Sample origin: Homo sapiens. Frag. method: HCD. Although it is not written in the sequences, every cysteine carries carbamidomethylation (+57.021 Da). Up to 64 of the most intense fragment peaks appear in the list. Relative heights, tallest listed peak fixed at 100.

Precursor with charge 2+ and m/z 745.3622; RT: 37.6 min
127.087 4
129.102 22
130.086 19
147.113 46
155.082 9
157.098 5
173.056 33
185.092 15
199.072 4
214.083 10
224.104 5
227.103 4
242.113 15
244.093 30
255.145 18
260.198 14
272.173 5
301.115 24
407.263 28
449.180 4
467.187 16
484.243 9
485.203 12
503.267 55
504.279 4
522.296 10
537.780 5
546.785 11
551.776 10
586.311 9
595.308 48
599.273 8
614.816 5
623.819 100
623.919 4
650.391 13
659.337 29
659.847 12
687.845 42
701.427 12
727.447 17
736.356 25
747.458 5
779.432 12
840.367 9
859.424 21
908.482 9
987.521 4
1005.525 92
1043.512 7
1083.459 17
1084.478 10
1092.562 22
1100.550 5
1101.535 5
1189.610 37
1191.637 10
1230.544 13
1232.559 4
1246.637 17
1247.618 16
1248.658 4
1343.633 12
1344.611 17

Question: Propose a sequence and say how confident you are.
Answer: DGAGPSPEEKDFLK (99%)

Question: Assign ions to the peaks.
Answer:
127.087 → int. GP-CO
129.102 → y1-H2O
130.086 → y1-NH3
147.113 → y1
155.082 → int. GP
157.098 → int. PS-CO
173.056 → b2
185.092 → int. PS
224.104 → int. GPS-H2O
227.103 → int. PE
242.113 → int. GPS
244.093 → b3
260.198 → y2
301.115 → b4
407.263 → y3
467.187 → b6-H2O
484.243 → int. PEEK
485.203 → b6
503.267 → y8^2
504.279 → y4-H2O
522.296 → y4
537.780 → y9-H2O^2
546.785 → y9^2
586.311 → y10-H2O^2
595.308 → y10^2
614.816 → y11-H2O^2
623.819 → y11^2
650.391 → y5
659.337 → y12^2
687.845 → y13^2
736.356 → p-H2O^2
779.432 → y6
908.482 → y7
987.521 → y8-H2O
1005.525 → y8
1083.459 → b11
1092.562 → y9
1189.610 → y10
1230.544 → b12
1246.637 → y11
1343.633 → b13

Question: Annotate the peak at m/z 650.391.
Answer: The peak at m/z 650.391 is the ion y5, which here means the last 5 residues (KDFLK), charge 1+.